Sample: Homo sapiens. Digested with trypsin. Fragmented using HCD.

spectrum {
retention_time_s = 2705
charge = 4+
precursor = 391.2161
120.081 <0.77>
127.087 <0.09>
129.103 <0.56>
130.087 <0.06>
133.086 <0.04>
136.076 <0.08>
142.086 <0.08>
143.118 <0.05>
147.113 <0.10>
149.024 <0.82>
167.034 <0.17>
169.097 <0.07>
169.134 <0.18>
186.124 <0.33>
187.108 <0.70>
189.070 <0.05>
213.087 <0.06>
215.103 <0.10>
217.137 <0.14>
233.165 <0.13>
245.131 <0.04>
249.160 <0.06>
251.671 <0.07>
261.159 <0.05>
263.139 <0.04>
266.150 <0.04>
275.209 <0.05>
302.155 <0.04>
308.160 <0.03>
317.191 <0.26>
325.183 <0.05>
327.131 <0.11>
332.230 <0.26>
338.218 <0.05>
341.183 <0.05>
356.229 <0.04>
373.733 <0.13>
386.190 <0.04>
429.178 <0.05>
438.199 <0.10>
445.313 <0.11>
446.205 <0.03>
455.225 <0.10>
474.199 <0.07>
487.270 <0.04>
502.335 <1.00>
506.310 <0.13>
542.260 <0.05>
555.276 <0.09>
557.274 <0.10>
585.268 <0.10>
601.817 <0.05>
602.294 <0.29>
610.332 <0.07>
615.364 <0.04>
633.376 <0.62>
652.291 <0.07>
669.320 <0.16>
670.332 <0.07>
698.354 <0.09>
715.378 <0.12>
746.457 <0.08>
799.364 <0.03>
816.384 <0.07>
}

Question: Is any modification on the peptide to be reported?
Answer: Nope.

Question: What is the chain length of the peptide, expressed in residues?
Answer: It has 14 residues.

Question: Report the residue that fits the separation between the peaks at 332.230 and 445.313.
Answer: A residue mass of 113.084, that of leucine or isoleucine (L/I), matches the observed gap of 113.083.

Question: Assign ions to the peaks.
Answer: 120.081 (imm(F)), 129.103 (y1-H2O), 130.087 (y1-NH3), 147.113 (y1), 186.124 (int. GK), 187.108 (a2), 189.070 (int. MG), 213.087 (int. PD), 215.103 (b2), 217.137 (int. LM-CO), 233.165 (int. FL-CO), 245.131 (int. LM), 251.671 (y5++), 261.159 (int. FL), 275.209 (y2), 302.155 (int. LMG), 317.191 (y6++), 325.183 (b3-H2O), 327.131 (int. PDN), 332.230 (y3), 341.183 (int. KPD), 356.229 (int. GLGK), 373.733 (y7++), 445.313 (y4), 455.225 (int. KPDN), 474.199 (int. PDNF), 502.335 (y5), 555.276 (b5), 601.817 (y11-NH3++), 610.332 (y11++), 633.376 (y6), 652.291 (b6-NH3), 669.320 (b6), 746.457 (y7), 799.364 (b7-NH3), 816.384 (b7)

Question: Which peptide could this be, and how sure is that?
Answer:
#1 DVKPDNFLMGLGKK: 0.99

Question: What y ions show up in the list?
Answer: y1, y2, y3, y4, y5, y6, y7 and y11.

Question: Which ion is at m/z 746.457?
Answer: The peak at m/z 746.457 comes from y7, that is, the last 7 residues (LMGLGKK), charge 1+.

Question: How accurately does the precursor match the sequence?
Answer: m/z (calc) = 391.2156; error = +1.2 ppm.

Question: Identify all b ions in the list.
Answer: b2, b5, b6 and b7.